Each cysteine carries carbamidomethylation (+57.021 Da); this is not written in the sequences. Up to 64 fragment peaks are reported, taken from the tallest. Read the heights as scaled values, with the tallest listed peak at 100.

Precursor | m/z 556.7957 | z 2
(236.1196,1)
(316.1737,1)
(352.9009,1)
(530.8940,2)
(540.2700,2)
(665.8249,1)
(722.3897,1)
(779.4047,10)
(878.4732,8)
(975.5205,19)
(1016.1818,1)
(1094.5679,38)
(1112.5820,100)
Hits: {"HPVGFEGK(hib)R": "fairly confident, 85%", "anything else": "doubtful, 15%"}
Mods: hydroxyisobutyrylation on K8; Chemical formula: C50H77N15O14; Calculated monoisotopic mass: 1111.5774 Da; Intensity explained: 75%; Bond coverage: 4 of 8; Protein match: Dimethylaniline monooxygenase [N-oxide-forming] 2 (Fmo2, Q8K2I3); Protein positions: 178-186; Observed mass: 1111.577 Da; Residues whose order the peaks leave open: F5-R9
Annotation:
(236.1196,1) <unknown>
(316.1737,1) <b3-H2O>
(352.9009,1) <unknown>
(530.8940,2) <unknown>
(540.2700,2) <unknown>
(665.8249,1) <unknown>
(722.3897,1) <y5>
(779.4047,10) <y6>
(878.4732,8) <y7>
(975.5205,19) <y8>
(1016.1818,1) <unknown>
(1094.5679,38) <unknown>
(1112.5820,100) <prec>

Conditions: Biological source: Mus musculus. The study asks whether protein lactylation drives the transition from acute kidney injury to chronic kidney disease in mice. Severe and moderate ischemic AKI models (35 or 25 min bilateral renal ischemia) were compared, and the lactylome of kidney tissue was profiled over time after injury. Conditions of this sample: material: kidney. Digest: trypsin. Analysis was carried out on timsTOF Pro. Multiply charged fragments may be listed at their singly charged m/z, since the data were charge-deconvoluted.